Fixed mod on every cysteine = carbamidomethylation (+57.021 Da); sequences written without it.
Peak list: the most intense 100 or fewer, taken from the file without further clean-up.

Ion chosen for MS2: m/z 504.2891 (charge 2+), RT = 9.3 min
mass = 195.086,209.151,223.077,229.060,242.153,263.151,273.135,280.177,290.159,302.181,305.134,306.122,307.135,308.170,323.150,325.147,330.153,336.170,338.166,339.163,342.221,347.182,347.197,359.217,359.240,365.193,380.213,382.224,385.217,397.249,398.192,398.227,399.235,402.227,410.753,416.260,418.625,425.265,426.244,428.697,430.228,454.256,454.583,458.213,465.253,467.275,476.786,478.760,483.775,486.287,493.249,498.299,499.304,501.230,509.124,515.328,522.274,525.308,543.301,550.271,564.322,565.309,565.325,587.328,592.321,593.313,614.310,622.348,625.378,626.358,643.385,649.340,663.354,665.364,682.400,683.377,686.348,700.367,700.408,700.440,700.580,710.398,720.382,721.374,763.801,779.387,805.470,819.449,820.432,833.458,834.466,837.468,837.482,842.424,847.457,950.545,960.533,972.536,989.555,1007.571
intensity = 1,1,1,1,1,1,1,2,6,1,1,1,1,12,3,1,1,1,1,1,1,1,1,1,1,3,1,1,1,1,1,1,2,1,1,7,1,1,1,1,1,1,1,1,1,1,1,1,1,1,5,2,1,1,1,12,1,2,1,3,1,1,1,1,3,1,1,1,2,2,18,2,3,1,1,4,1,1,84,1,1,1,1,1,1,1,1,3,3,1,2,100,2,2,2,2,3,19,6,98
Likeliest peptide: GIHGQVGAIR
Confidence: confident, 99%
Precursor error: -3.5 ppm
Matched intensity: 80%
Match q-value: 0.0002
Organism: Akkermansia muciniphila
Neutral mass: 1006.564 Da
Peptide ends: one end was not made by the enzyme
Order taken from the database: none
Annotation: int. HG (195.09), a3 (280.18), b3-H2O (290.16), b3 (308.17), b4-H2O (347.18), y3 (359.24), b4 (365.19), y4-NH3 (399.24), y4 (416.26), a5 (465.25), b5 (493.25), y5-NH3 (498.30), y5 (515.33), a6 (564.32), a6 13C (565.33), b6 (592.32), y6-NH3 (626.36), y6 (643.39), b7 (649.34), y7-NH3 (683.38), y7 (700.41), b8 (720.38), a9 (805.47), y8-NH3 (820.43), b9 (833.46), y8 (837.47), y9 (950.55), precursor (1007.57)

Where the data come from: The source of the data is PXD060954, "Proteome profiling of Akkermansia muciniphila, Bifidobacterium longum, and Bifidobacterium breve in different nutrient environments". Sample from Akkermansia muciniphila ATCC BAA-835. Experimental condition: strain: ATCC BAA-835; treatment: monoculture; medium: BHI base medium; material: cell pellet; time: 24 h. enzyme=trypsin. The measurements were made on timsTOF Pro.